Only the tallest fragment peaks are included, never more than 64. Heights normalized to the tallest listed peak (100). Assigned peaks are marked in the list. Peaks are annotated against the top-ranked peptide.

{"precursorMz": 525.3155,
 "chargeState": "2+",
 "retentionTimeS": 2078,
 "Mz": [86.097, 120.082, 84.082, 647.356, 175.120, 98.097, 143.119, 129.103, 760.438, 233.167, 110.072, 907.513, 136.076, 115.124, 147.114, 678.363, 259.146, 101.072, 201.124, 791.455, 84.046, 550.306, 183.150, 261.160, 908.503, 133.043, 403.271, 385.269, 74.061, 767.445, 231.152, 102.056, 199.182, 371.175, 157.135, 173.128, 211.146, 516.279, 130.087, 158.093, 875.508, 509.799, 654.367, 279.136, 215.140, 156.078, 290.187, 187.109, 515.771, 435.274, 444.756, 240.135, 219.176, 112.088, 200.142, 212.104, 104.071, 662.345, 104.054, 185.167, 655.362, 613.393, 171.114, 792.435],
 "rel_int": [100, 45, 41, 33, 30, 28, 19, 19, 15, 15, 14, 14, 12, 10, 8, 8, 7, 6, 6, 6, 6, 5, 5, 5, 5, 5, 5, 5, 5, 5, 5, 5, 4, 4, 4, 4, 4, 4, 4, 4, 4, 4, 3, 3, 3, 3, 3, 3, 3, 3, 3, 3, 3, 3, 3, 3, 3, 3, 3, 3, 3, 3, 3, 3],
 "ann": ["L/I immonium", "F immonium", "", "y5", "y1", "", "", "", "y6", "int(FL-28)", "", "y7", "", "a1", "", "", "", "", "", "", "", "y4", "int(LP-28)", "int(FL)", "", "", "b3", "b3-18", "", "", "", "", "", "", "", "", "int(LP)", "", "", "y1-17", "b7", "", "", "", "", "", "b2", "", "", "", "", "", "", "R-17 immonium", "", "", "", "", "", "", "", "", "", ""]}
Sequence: K[Methyl]FLPLFDR (90%)
Formula: C52H80N12O11
Calculated monoisotopic mass: 1048.6070 Da
Matched intensity: 51%
Protein match: 10 kDa heat shock protein, mitochondrial (HSPE1, P61604)
Protein positions: 8-15
Species: Homo sapiens
Precursor neutral mass: 1048.616 Da

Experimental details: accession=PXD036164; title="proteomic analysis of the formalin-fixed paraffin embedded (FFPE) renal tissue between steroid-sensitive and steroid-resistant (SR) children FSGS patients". Source species: Homo sapiens. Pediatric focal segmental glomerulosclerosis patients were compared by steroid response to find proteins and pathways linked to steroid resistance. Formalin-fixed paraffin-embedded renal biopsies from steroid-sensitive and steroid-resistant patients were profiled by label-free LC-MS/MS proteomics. The sample: material: kidney biopsy, formalin-fixed paraffin-embedded; clinical group: focal segmental glomerulosclerosis (children). Enzymatic digestion was performed using trypsin. The instrument in this experiment was Q Exactive HF; ions were fragmented by HCD.